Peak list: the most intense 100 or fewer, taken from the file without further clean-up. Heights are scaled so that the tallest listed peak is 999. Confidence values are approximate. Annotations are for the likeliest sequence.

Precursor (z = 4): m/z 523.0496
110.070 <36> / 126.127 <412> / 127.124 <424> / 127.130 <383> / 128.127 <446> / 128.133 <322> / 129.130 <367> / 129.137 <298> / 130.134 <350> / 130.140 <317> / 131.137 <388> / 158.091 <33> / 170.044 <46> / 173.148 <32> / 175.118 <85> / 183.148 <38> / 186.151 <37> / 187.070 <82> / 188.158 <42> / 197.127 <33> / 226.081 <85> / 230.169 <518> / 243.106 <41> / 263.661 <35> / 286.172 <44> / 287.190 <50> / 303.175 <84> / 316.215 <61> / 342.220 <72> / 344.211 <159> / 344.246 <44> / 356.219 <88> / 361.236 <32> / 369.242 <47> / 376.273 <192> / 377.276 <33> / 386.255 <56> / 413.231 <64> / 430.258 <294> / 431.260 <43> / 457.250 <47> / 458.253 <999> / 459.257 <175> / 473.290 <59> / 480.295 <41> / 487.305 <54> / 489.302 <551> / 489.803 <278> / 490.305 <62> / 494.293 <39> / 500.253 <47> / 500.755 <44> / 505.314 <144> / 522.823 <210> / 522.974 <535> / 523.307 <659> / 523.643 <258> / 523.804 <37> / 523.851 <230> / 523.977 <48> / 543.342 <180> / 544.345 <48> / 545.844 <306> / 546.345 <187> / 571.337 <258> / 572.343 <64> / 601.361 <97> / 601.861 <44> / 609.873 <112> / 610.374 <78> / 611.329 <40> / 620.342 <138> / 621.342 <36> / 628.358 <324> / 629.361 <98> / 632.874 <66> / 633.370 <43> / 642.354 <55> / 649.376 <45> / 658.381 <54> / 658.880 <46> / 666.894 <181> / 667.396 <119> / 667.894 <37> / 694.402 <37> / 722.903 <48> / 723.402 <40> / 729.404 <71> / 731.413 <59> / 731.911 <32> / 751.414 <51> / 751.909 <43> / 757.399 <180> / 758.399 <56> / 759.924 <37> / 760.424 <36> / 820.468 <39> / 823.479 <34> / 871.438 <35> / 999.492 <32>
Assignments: 458.253 b3, 489.302 y4(2+), 230.169 intact tag, 128.127 tag reporter, 127.124 tag reporter, 126.127 tag reporter, 131.137 tag reporter, 127.130 tag reporter, 129.130 tag reporter, 130.134 tag reporter, 628.358 b5, 128.133 tag reporter, 130.140 tag reporter, 545.844 y5(2+), 129.137 tag reporter, 430.258 a3, 489.803 y4(2+) isotope, 571.337 b4, 376.273 y1, 546.345 y5(2+) isotope, 666.894 y7(2+), 543.342 a4, 757.399 b6, 459.257 b3 isotope, 344.211 b2, 505.314 y2, 620.342 y3, 667.396 y7(2+) isotope, 609.873 y6(2+), 629.361 b5 isotope, 601.361 y6-NH3(2+), 187.070 internal GE, 610.374 y6(2+) isotope, 729.404 a6, 572.343 b4 isotope, 490.305 y4(2+) 2nd isotope, 316.215 a2, 731.413 y8(2+), 473.290 internal K[TMT6plex]D, 758.399 b6 isotope, 487.305 y2-H2O, 658.381 y7-NH3(2+), 751.414 y9-NH3(2+), 287.190 b1, 544.345 a4 isotope, 722.903 y8-NH3(2+), 658.880 y7-NH3(2+) isotope, 601.861 y6-NH3(2+) isotope, 431.260 a3 isotope, 751.909 y9-NH3(2+) isotope, 243.106 internal NQ, 480.295 y4-H2O(2+), 723.402 y8-NH3(2+) isotope, 611.329 b5-NH3, 667.894 y7(2+) 2nd isotope, 759.924 y9(2+), 621.342 y3 isotope, 760.424 y9(2+) isotope, 871.438 b7, 377.276 y1 isotope, 731.911 y8(2+) isotope, 999.492 b8
Ranking:
- [TMT6plex]-GGNLGENQIK[TMT6plex]DEK[TMT6plex] (prob. 0.99)
Error: -4.3 ppm | Matched intensity: 75% | Bond coverage: 12 of 12 | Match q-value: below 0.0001 | Organism: Rattus norvegicus | Residues whose order the peaks leave open: none

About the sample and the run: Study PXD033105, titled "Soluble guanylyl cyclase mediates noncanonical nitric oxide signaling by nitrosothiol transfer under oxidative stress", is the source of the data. Organisms in this study: Mus musculus and Rattus norvegicus. The proteins underwent trypsin digestion. Note that the instrument was Q Exactive HF.